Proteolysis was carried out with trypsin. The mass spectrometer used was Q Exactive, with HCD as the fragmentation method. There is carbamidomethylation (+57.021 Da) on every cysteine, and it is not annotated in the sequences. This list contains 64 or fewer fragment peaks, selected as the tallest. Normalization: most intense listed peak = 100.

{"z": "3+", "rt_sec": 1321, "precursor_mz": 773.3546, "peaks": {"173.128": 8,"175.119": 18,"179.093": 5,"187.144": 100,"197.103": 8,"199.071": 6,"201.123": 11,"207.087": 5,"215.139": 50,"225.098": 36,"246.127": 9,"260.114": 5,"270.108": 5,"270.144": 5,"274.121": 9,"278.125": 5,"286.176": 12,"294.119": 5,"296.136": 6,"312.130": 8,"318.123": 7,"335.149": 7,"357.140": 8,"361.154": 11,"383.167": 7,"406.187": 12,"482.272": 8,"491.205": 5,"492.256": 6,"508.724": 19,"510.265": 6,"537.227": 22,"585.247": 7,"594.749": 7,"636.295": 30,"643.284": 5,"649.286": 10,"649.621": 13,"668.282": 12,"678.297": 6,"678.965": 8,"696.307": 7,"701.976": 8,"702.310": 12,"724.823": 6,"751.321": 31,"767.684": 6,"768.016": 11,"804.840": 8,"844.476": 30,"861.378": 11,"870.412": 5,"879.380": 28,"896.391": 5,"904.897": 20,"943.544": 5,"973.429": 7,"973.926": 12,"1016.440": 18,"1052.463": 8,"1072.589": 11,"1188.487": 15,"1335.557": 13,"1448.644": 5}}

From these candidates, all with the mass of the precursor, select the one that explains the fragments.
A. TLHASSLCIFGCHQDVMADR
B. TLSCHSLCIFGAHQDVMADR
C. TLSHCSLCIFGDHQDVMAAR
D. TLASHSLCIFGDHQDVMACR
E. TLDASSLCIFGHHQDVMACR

D, which is TLASHSLCIFGDHQDVMACR.

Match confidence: 99%
Fragment assignments:
internal SL-CO	173.128
y1	175.119
a2	187.144
internal SH-CO	197.103
internal SL	201.123
internal SH-H2O	207.087
b2	215.139
internal SH	225.098
internal LC-CO	246.127
internal LC	274.121
internal ASH-H2O	278.125
b3	286.176
internal SHS-H2O	294.119
internal ASH	296.136
internal SHS	312.130
y2-NH3	318.123
y2	335.149
internal SLC	361.154
internal ASHS	383.167
y3	406.187
a5	482.272
b9++	492.256
y8++	508.724
b5	510.265
y4	537.227
y10++	594.749
y5	636.295
y11++	668.282
y17+++	678.297
y18+++	701.976
y18+++ isotope	702.310
y12++	724.823
y6	751.321
parent-NH3+++	767.684
parent-NH3+++ isotope	768.016
y13++	804.840
y14++	861.378
b8	870.412
y7	879.380
y15-NH3++	896.391
y15++	904.897
y16++	973.429
y16++ isotope	973.926
y8	1016.440
y18++	1052.463
y10	1188.487
y11	1335.557
y12	1448.644